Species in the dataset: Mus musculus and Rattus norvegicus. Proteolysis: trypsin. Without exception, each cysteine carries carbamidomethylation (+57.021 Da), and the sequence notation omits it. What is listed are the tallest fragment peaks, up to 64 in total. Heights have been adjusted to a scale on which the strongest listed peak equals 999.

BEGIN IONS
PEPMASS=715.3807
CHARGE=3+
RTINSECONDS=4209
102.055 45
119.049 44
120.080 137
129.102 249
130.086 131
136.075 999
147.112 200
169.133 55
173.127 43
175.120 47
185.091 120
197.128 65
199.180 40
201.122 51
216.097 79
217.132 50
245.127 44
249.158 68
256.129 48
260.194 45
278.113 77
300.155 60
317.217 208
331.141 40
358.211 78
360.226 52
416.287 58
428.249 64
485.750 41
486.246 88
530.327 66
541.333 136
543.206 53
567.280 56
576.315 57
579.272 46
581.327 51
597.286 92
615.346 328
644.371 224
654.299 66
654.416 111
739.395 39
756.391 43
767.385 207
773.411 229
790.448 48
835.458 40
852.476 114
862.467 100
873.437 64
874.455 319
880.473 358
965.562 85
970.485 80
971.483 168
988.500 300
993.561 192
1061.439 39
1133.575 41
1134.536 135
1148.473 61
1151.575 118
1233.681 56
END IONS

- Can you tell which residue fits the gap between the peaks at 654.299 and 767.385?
  The gap amounts to 113.086; the matching residue is leucine or isoleucine (L/I) at residue mass 113.084.

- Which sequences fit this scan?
  1) (-17.03)-QDLKEGLLLYNTENNVGLK: near certain, 99%

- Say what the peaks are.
  immonium Y 136.075, b8 880.473, y8 874.455, y9 988.500, y1-H2O 129.102, y7 773.411, y6 644.371, y3 317.217, b7 767.385, y1 147.112, b9 993.561, y9-NH3 971.483, y10-NH3 1134.536, y1-NH3 130.086, y10 1151.575, a8 852.476, b8-H2O 862.467, b5 597.286, y9-NH3²⁺ 486.246, a9 965.562, y9-H2O 970.485, NT internal 216.097, YN internal 278.113, b6 654.299, y5 530.327, LKEG internal 428.249, EGL internal 300.155, y4 416.287, y10-H2O²⁺ 567.280, b5-H2O 579.272, y2 260.194, immonium E 102.055, y7-NH3 756.391, y9-H2O²⁺ 485.750, a7 739.395